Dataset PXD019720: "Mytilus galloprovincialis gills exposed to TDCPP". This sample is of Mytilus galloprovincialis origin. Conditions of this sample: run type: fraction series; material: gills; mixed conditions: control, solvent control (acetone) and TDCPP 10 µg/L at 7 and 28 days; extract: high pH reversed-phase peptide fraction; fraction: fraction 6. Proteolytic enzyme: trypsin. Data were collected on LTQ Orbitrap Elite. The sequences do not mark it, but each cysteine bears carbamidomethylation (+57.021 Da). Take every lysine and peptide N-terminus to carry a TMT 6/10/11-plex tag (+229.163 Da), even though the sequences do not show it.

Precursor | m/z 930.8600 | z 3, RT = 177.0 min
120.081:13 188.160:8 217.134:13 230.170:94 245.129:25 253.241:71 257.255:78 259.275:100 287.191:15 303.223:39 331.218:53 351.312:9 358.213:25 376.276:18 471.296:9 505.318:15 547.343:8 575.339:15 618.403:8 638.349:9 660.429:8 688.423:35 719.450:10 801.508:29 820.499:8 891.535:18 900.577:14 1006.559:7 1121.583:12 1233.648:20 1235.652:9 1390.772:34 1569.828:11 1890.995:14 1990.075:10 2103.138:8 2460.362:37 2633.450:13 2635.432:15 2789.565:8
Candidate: TPFLLVGTQVDLRDDATTIEK
Chance of being right: 99%
Monoisotopic mass: 2789.5581 Da
Error: +0.0 ppm
Explained intensity: 61%
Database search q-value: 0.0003
Protein match: Cell division control protein 42 (MGAL_10B017043, A0A8B6BFM8)
Protein positions: 505-525
Measured neutral mass: 2789.558 Da
Labelled peaks:
120.081 13 immonium F
188.160 8 ?
217.134 13 int(PF-CO)
230.170 94 whole tag
245.129 25 int(PF)
253.241 71 ?
257.255 78 ?
259.275 100 ?
287.191 15 ?
303.223 39 a(1)+
331.218 53 b(1)+
351.312 9 ?
358.213 25 int(PFL)
376.276 18 y(1)+
471.296 9 int(PFLL)
505.318 15 y(2)+
547.343 8 a(3)+
575.339 15 b(3)+
618.403 8 y(3)+
638.349 9 ?
660.429 8 a(4)+
688.423 35 b(4)+
719.450 10 y(4)+
801.508 29 b(5)+
820.499 8 y(5)+
891.535 18 y(6)+
900.577 14 b(6)+
1006.559 7 y(7)+
1121.583 12 y(8)+
1233.648 20 ?
1235.652 9 ?
1390.772 34 y(10)+
1569.828 11 ?
1890.995 14 y(15)+
1990.075 10 y(16)+
2103.138 8 y(17)+
2460.362 37 y(20)+
2633.450 13 ?
2635.432 15 ?
2789.565 8 ?